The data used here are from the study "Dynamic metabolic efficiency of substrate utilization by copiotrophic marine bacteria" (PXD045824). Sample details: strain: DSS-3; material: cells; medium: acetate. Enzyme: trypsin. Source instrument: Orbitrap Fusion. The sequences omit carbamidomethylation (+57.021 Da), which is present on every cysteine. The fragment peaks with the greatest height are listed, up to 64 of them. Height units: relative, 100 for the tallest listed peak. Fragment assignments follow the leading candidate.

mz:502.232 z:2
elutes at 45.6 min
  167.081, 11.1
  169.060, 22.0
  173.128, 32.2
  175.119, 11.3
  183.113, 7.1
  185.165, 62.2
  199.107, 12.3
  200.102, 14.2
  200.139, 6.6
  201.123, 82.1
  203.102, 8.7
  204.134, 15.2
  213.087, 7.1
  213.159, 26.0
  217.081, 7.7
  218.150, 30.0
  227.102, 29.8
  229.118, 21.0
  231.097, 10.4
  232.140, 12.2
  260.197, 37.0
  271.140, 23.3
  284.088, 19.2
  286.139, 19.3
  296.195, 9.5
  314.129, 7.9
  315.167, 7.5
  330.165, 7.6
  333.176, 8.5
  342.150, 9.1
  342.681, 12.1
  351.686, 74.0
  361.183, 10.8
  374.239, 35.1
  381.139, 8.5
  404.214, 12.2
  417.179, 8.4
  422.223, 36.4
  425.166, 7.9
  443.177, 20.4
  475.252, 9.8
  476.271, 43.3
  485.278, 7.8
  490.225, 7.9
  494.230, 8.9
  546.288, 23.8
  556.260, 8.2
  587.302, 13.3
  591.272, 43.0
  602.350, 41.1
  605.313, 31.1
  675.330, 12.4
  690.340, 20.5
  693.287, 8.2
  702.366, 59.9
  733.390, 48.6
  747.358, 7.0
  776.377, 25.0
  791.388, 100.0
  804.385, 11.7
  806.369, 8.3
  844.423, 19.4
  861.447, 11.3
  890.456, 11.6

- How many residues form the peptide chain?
  9 residues in total.

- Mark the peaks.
  y2 +LK at 260.197, y4 +SE at 476.271, y5 +E at 605.313, y6 +P at 702.366, y6^2 at 351.686, y5-H2O at 587.302, y6-H2O^2 at 342.681, b2-H2O at 169.060, b3-H2O at 284.088, b4-H2O at 381.139, internal-SEL at 330.165, internal-PESE at 443.177, internal-PESEL at 556.260

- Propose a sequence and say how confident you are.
  EGDPESELK
Confidence in the match: high, 99%
Further peaks fit a co-eluting peptide: IVTVTEEGR [z=2] - y1 at 175.119, b2 at 213.159, y2 at 232.140, y3 at 361.183, y4 at 490.225, y5 at 591.272, y6 at 690.340, y7 at 791.388, y8 at 890.456